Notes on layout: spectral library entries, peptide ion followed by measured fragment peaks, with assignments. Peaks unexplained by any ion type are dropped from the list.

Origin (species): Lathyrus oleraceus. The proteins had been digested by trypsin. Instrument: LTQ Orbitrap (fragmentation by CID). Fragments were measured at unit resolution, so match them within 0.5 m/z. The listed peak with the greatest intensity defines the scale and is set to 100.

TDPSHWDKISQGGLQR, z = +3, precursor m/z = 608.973
493.9 3 y9^2
530.3 8 y5
537.1 100 y14^3
551.5 3 y10^2
644.6 11 y11^2
658.4 4 y6
713.0 8 y12^2
745.5 8 y7
746.5 5 y7 iso1
756.6 3 y13^2
805.2 24 y14^2
Chance of being right: 99%